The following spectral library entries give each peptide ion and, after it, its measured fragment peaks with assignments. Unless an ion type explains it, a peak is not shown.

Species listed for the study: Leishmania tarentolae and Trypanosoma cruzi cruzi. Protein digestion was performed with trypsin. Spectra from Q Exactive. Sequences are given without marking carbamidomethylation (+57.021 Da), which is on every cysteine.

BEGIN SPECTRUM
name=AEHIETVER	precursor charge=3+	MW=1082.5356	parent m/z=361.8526
m/z  int  ion
84.045  39  imm E-18
86.097  40  imm L/I
102.055  44  imm E
110.071  63  imm H
175.118  52  y1
249.096  24  internal EH-18
267.108  22  internal EH
304.160  100  y2
338.145  73  b3
403.228  59  y3
504.278  23  y4
580.268  20  b5
746.400  17  y6
END SPECTRUM
Chance of being right: 99%

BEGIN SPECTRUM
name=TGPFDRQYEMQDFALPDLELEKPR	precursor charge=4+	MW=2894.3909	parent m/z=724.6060
m/z  int  ion
213.087  14  internal PD
219.113  7  internal FA
235.107  6  internal FD-28
244.093  8  internal QD
260.106  6  internal MQ
263.103  15  internal FD
272.171  11  y2
326.171  8  internal LPD
334.139  28  internal DFA
375.133  8  internal MQD
400.267  13  y3
442.765  5  y7^2
455.214  7  internal PDLE
529.310  14  y4
547.749  7  b9^2
548.804  55  y9^2
605.346  14  y10^2
640.865  6  y11^2
642.393  20  y5
734.813  8  b12^2
771.437  15  y6
771.913  7  y13^2
884.523  15  y7
965.446  8  b8
999.548  10  y8
1094.490  24  b9
1096.602  100  y9
1209.688  10  y10
1225.532  10  b10
1280.725  5  y11
END SPECTRUM
Chance of being right: 99%